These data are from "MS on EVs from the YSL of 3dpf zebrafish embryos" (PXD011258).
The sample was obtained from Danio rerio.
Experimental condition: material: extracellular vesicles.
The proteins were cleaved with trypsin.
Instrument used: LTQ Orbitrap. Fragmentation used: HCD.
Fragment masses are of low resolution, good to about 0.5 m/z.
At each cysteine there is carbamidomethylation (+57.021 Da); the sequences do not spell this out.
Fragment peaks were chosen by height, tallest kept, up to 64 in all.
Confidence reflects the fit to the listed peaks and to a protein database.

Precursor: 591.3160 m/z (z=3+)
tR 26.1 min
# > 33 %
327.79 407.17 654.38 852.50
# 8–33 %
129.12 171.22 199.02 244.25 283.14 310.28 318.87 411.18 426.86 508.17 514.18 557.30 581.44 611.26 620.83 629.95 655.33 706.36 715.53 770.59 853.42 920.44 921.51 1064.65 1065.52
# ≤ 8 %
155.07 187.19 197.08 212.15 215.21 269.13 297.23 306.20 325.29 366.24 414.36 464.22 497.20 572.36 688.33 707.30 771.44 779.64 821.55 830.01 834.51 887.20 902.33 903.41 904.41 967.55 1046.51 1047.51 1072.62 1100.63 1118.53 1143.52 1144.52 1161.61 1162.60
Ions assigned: y1-18 (129.12), b2-18 (197.08), b2 (215.21), y2 (244.25), y7^2 (327.79), y9^2 (426.86), b6-17 (497.20), b6 (514.18), y6 (557.30), y12-18^2 (572.36), y12^2 (581.44), b7 (611.26), y13-18^2 (620.83), y13^2 (629.95), y7 (654.38), y7 13C (655.33), y16-18^2 (706.36), y16^2 (715.53), y17-18^2 (770.59), y17^2 (779.64), y18^2 (830.01), y9-18 (834.51), y9 (852.50), y9 13C (853.42), b10 (920.44), b10 13C (921.51), y10 (967.55), y11-18 (1046.51), y11-17 (1047.51), y11 (1064.65), y11 13C (1065.52), b12 (1118.53), y12 (1161.61), y12 13C (1162.60)
Peptide: LTQGGGPPPDPTPGGAKPK (99%)
Modifications: none
Precursor error: -0.2 ppm
Share of listed intensity explained: 69%
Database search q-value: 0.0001
Species: Danio rerio
Observed mass: 1770.926 Da
Order not fixed by the main ion series: P11-T12, G14-K17, P18-K19